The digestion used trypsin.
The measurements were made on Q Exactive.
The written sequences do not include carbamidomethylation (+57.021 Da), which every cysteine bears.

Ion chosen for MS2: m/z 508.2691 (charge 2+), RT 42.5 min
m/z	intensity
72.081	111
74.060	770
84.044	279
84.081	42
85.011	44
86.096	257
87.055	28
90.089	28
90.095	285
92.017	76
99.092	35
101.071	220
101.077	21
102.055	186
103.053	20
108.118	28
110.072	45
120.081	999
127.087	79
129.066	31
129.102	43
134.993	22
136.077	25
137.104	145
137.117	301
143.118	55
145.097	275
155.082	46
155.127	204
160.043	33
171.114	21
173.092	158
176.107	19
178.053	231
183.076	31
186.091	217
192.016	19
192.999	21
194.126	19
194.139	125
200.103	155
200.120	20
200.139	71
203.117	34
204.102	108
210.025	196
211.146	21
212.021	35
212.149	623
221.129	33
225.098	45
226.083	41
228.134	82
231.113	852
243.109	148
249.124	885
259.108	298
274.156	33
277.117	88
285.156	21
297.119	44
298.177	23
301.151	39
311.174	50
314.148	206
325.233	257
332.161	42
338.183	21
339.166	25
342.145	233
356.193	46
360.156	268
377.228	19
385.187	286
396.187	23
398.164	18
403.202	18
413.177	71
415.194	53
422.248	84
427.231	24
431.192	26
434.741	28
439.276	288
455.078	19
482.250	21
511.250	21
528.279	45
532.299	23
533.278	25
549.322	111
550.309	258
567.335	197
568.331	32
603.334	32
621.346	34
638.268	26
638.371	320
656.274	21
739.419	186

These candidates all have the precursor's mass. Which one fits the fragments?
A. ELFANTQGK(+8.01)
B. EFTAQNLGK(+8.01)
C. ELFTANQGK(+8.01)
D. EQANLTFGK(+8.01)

B

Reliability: almost certain
Marked peaks: 74.060 is T immonium, 84.044 is E-18 immonium, 86.096 is L/I immonium, 87.055 is N immonium, 101.071 is Q immonium, 102.055 is a1, 120.081 is F immonium, 137.117 is y1-18, 143.118 is int LG-28, 145.097 is int TA-28, 155.082 is int TA-18, 155.127 is y1, 171.114 is int LG, 173.092 is int TA, 194.139 is y2-18, 200.103 is int AQ, 200.139 is int NL-28, 212.149 is y2, 228.134 is int NL, 243.109 is int QN, 249.124 is a2, 259.108 is b2-18, 277.117 is b2, 285.156 is int NLG, 301.151 is int TAQ, 311.174 is y6-17^2, 314.148 is int AQN, 325.233 is y3, 356.193 is int QNL, 360.156 is b3-18, 415.194 is int TAQN, 422.248 is y4-17, 427.231 is int AQNL, 431.192 is b4-18, 434.741 is y8-18^2, 439.276 is y4, 550.309 is y5-17, 567.335 is y5, 621.346 is y6-17, 638.371 is y6, 739.419 is y7